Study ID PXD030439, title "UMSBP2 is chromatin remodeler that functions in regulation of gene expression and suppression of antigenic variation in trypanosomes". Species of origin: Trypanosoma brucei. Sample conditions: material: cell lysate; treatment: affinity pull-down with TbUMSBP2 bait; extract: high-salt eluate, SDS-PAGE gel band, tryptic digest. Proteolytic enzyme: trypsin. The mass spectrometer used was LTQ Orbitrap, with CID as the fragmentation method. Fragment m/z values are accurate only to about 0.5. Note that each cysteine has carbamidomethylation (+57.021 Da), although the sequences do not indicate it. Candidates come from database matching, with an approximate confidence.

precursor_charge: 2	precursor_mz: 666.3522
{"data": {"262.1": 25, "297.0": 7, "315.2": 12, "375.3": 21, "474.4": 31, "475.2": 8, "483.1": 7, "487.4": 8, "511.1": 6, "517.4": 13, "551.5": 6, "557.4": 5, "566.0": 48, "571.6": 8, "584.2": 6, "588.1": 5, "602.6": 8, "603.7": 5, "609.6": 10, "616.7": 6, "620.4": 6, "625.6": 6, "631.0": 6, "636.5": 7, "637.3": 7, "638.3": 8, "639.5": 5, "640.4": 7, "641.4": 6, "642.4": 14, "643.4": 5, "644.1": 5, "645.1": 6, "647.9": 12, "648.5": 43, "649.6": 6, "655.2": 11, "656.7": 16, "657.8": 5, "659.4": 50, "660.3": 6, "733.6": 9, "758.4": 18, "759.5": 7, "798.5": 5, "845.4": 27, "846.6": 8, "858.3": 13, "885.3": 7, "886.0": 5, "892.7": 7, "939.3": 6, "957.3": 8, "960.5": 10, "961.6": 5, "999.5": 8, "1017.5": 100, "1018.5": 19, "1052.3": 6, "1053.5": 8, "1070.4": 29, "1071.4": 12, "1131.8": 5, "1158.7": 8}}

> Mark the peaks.
262.1 y2; 375.3 y3; 474.4 y4; 602.6 y5; 659.4 y6; 758.4 y7; 845.4 y8; 960.5 y9; 1017.5 y10; 566.0 y11^2; 609.6 y12^2; 315.2 b3; 858.3 b9; 957.3 b10; 1070.4 b11; 642.4 y6-NH3; 999.5 y10-H2O; 297.0 b3-H2O; 655.2 b7-H2O; 939.3 b10-H2O; 1053.5 b11-NH3; 475.2 y4+i; 643.4 y6-NH3+i; 660.3 y6+i; 759.5 y7+i; 846.6 y8+i; 961.6 y9+i; 1018.5 y10+i; 1071.4 b11+i

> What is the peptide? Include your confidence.
NSIGDSVGQVLSR (confidence 99%)

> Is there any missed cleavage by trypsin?
None.

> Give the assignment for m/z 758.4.
Peak at m/z 758.4, assigned y7: the last 7 residues (VGQVLSR), charge 1+.

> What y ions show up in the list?
y2, y3, y4, y5, y6, y7, y8, y9, y10, y11 and y12.

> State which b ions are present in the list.
b3, b9, b10 and b11.